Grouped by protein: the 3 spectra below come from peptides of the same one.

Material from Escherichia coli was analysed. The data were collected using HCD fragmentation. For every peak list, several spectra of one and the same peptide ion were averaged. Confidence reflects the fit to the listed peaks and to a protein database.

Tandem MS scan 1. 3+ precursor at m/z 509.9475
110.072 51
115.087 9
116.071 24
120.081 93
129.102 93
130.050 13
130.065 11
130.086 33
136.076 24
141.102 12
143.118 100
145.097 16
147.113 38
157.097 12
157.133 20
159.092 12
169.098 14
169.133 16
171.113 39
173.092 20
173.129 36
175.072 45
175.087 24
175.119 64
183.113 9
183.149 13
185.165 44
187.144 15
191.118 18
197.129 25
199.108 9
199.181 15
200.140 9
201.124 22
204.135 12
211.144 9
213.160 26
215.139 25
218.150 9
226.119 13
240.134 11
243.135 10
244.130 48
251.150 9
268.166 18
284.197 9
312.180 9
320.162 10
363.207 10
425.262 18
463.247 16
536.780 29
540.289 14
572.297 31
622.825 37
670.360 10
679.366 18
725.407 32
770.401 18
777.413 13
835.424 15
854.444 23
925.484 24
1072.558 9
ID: GLLTAFAEGKDIHR (confidence 0.99)
Marked peaks:
mz,ion
143.118,a2+
120.081,immonium F
175.119,y1+
110.072,immonium H
244.130,int KD
171.113,b2+
622.825,y11++
725.407,y6+
572.297,y10++
536.780,y9++
215.139,int LT
197.129,int LT-H2O
925.484,y8+
854.444,y7+
173.092,int TA
679.366,y12++
425.262,y3+
145.097,int TA-CO
463.247,y8++
187.144,int LT-CO
540.289,y4+
670.360,y12-H2O++
320.162,int TAF
363.207,y6++
251.150,int IH
312.180,y2+
284.197,b3+
1072.558,y9+

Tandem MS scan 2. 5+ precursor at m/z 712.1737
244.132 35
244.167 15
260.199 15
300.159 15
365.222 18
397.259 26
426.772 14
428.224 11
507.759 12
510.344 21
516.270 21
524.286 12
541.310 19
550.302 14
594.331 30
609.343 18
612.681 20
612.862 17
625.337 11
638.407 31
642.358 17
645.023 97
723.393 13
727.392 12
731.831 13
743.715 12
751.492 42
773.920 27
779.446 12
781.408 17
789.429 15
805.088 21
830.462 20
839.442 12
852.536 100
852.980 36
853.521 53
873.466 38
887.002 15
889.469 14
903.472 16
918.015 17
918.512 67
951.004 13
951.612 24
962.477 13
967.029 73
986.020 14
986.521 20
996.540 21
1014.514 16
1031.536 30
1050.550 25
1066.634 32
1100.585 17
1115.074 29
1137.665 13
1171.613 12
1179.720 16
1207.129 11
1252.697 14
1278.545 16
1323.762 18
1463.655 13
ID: GKNQLTFNQIALEEAGRYAAEDADVTLQLHLK (confidence 0.99)
Marked peaks:
mz,ion
852.536,y7+
751.492,y6+
1066.634,y9+
638.407,y5+
1031.536,b9+
1115.074,y20++
397.259,y3+
1050.550,y19++
951.612,y8+
805.088,y22+++
510.344,y4+
516.270,b9++
986.521,y18++ M+1
541.310,b5+
781.408,y21+++
642.358,b6+
903.472,b8+
1014.514,b9-NH3+
260.199,y2+
789.429,b7+
986.020,y18++
1252.697,y11+
426.772,y7++
1137.665,y10+
507.759,b9-NH3++
743.715,y20+++
1171.613,y21++
524.286,b5-NH3+
625.337,b6-NH3+
428.224,b4+
1207.129,y22++

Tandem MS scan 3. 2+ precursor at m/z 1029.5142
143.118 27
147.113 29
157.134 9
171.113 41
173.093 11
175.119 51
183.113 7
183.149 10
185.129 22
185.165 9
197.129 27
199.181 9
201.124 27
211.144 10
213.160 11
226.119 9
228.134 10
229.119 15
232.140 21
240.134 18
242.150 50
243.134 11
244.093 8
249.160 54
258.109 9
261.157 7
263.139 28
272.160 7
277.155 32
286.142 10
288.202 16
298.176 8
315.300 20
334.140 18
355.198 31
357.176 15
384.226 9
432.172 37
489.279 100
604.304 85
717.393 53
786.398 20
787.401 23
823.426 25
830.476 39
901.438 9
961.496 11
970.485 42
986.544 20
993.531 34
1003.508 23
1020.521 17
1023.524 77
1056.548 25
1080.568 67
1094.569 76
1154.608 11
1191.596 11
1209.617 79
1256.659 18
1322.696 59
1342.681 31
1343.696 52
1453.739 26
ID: GIAFDTMLESYILN(deam)SVAGR (confidence 0.99)
Marked peaks:
mz,ion
489.279,y5+
604.304,y6+
1209.617,y11+
1080.568,y10+
1322.696,y12+
249.160,int YI-CO
717.393,y7+
175.119,y1+
242.150,b3+
171.113,b2+
830.476,y8+
993.531,y9+
277.155,int YI
143.118,a2+
201.124,int LN(deam)-CO
1453.739,y13+
185.129,int IA
232.140,y2+
334.140,int AFD
1020.521,p-H2O++
229.119,int LN(deam)
1191.596,y11-H2O+
243.134,int LE
228.134,int VAG
157.134,int IA-CO

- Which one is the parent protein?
  DNA polymerase I (polA, P00582).

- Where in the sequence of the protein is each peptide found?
  GIAFDTMLESYILNSVAGR (437-455), GKNQLTFNQIALEEAGRYAAEDADVTLQLHLK (480-511), GLLTAFAEGKDIHR (722-735).

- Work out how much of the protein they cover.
  Coverage = 65/928 residues = 7%.